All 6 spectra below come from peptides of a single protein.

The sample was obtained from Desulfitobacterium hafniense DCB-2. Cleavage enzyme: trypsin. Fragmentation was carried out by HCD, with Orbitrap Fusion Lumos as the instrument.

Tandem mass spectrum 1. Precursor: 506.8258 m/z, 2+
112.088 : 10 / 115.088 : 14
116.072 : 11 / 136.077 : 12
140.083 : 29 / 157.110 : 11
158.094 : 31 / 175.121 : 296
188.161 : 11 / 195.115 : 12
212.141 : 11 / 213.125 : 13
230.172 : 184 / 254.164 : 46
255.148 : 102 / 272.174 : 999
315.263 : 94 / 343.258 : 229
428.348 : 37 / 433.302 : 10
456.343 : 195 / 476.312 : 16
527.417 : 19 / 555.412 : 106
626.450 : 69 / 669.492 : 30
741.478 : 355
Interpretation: [TMT6plex]-LIVADPR
Reliability: almost certain
Could also be: none
Peak annotations:
112.088,Imm-R-NH3
157.110,y1-H2O+
158.094,y1-NH3+
175.121,y1+
230.172,intact tag
254.164,y2-H2O+
255.148,y2-NH3+
272.174,y2+
315.263,a1+
343.258,b1+
428.348,a2+
456.343,b2+
527.417,a3+
555.412,b3+
626.450,b4+
741.478,b5+

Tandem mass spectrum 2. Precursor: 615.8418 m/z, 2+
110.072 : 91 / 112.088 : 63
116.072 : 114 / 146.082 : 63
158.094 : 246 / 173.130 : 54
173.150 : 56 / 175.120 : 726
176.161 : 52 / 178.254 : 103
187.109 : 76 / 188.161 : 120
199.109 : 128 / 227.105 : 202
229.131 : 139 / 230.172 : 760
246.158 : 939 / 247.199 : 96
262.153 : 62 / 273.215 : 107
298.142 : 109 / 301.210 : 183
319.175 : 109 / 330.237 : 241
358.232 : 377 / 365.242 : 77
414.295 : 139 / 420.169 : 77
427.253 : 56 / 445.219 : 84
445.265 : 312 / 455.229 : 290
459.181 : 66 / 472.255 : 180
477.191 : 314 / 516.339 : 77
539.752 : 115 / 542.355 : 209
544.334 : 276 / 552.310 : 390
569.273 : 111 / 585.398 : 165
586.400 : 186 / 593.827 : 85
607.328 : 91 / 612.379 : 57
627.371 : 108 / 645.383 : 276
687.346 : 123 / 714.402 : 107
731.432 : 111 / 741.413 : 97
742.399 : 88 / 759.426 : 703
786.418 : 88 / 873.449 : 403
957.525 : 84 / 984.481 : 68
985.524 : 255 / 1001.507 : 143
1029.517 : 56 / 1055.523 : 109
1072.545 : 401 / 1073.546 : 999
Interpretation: [TMT6plex]-QSVTNPEAR
Reliability: almost certain
Could also be: none
Peak annotations:
112.088,Imm-R-NH3
158.094,y1-NH3+
175.120,y1+
187.109,int SV
199.109,int PE-CO
227.105,int PE
229.131,y2-NH3+
230.172,intact tag
246.158,y2+
298.142,int PEA
330.237,a1+
358.232,b1+
427.253,b2-H2O+
445.265,b2+
455.229,y4-NH3+
472.255,y4+
516.339,a3+
544.334,b3+
569.273,y5-NH3+
607.328,p-NH3++
627.371,b4-H2O+
645.383,b4+
687.346,y6+
731.432,a5+
741.413,b5-H2O+
742.399,b5-NH3+
759.426,b5+
786.418,y7+
873.449,y8+
957.525,a7+
985.524,b7+

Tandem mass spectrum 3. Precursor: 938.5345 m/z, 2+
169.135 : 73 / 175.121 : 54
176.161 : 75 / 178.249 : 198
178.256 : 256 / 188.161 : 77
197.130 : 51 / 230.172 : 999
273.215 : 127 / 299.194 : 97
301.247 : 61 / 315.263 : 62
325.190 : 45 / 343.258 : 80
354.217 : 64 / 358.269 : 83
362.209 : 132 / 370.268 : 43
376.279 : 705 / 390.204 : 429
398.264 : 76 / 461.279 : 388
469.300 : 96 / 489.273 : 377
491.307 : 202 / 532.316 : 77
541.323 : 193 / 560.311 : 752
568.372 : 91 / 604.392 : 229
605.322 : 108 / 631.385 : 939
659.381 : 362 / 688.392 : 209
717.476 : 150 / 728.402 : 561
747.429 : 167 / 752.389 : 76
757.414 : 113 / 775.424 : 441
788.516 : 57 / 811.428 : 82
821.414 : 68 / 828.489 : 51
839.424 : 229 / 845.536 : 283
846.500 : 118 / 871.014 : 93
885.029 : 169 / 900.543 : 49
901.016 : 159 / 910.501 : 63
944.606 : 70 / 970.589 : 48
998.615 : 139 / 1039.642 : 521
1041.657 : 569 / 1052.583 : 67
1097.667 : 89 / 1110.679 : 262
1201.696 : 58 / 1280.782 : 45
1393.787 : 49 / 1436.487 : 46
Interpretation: [TMT6plex]-C[Carbamidomethyl]VSVC[Carbamidomethyl]PVGALVEK[TMT6plex]
Reliability: almost certain
Could also be: none
Peak annotations:
230.172,intact tag
325.190,int PVGA
358.269,y1-H2O+
362.209,a1+
376.279,y1+
390.204,b1+
461.279,a2+
489.273,b2+
604.392,y3+
717.476,y4+
788.516,y5+
845.536,y6+
944.606,y7+
1041.657,y8+
1201.696,y9+

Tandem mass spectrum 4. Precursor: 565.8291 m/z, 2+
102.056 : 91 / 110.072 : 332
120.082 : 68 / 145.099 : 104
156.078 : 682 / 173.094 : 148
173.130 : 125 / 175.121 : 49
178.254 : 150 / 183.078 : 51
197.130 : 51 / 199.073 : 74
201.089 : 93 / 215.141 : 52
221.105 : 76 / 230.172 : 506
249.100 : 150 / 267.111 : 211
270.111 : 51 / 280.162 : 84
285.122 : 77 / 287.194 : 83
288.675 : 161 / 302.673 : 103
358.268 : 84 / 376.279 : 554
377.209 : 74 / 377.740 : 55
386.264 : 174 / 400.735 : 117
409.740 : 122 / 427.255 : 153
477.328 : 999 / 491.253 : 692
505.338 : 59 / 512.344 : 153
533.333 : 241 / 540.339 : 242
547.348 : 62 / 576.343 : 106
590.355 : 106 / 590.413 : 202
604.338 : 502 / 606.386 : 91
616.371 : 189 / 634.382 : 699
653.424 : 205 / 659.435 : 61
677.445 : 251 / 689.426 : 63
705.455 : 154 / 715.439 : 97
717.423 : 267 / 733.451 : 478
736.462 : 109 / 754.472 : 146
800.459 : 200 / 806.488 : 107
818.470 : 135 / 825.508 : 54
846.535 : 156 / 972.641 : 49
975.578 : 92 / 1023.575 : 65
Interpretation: [TMT6plex]-GVFTVIEH
Reliability: almost certain
Could also be: none
Peak annotations:
102.056,Imm-E
110.072,Imm-H
120.082,Imm-F
156.078,y1+
230.172,intact tag
267.111,y2-H2O+
285.122,y2+
287.194,b1+
358.268,a2+
386.264,b2+
505.338,a3+
533.333,b3+
606.386,a4+
616.371,b4-H2O+
634.382,b4+
705.455,a5+
715.439,b5-H2O+
733.451,b5+
846.535,b6+
975.578,b7+

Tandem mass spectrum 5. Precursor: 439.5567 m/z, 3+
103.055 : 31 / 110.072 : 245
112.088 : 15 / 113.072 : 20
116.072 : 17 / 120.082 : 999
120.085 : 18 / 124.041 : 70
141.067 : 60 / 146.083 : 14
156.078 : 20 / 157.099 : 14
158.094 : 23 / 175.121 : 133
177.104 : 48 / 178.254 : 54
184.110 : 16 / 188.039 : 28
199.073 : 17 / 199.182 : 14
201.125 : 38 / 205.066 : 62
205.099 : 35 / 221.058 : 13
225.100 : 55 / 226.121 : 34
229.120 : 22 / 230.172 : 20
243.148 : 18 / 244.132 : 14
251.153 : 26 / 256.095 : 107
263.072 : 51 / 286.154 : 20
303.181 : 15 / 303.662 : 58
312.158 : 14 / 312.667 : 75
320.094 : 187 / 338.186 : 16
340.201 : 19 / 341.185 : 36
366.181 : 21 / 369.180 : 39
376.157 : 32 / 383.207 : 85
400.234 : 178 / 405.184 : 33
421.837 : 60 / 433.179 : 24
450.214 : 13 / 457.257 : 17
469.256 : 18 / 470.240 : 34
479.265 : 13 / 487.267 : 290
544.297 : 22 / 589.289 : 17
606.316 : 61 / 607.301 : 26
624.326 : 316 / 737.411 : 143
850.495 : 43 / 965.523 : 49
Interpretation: FGM[Oxidation]DLIHSPQR
Reliability: almost certain
Could also be: none
Peak annotations:
110.072,Imm-H
112.088,Imm-R-NH3
120.082,Imm-F
158.094,y1-NH3+
175.121,y1+
177.104,a2+
201.125,int DL-CO
205.066,int GM[Oxidation]
205.099,b2+
225.100,int HS
226.121,int PQ
229.120,int DL
251.153,int IH
263.072,int M[Oxidation]D
286.154,y2-NH3+
303.181,y2+
303.662,y5-H2O++
312.667,y5++
320.094,int GM[Oxidation]D
338.186,int IHS
376.157,int M[Oxidation]DL
383.207,y3-NH3+
400.234,y3+
433.179,int GM[Oxidation]DL
450.214,b8-H2O++
469.256,y4-H2O+
470.240,y4-NH3+
479.265,int DLIH
487.267,y4+
606.316,y5-H2O+
607.301,y5-NH3+
624.326,y5+
737.411,y6+
850.495,y7+
965.523,y8+

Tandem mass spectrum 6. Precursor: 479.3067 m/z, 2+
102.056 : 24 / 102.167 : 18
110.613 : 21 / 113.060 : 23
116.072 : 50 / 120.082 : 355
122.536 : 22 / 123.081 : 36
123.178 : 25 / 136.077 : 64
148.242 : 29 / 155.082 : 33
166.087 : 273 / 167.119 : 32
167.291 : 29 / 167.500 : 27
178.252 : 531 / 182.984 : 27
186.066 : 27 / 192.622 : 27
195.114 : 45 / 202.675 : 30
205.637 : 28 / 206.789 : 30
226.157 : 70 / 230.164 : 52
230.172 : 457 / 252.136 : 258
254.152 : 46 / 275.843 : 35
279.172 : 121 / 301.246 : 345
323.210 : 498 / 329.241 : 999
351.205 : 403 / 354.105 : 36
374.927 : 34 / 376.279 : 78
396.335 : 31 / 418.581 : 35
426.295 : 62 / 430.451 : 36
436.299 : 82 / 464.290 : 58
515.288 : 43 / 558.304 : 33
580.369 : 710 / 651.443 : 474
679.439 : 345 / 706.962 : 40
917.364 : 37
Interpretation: [TMT6plex]-VPPGVLF
Reliability: highly likely
Could also be: none
Peak annotations:
120.082,Imm-F
155.082,int PG
166.087,y1+
167.119,int PP-CO
195.114,int PP
230.172,intact tag
252.136,int PPG
254.152,int PGV
279.172,y2+
301.246,a1+
329.241,b1+
351.205,int PPGV
426.295,b2+
464.290,int PPGVL
580.369,b4+
651.443,a5+
679.439,b5+

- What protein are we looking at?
  Formate dehydrogenase, alpha subunit (Dhaf_1398, B8FNS9).

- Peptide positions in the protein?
  CVSVCPVGALVEK (197-209), FGMDLIHSPQR (267-277), LIVADPR (411-417), QSVTNPEAR (568-576), GVFTVIEH (762-769), VPPGVLF (849-855).

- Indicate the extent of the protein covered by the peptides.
  The covered part amounts to 55 of 893 residues (6%).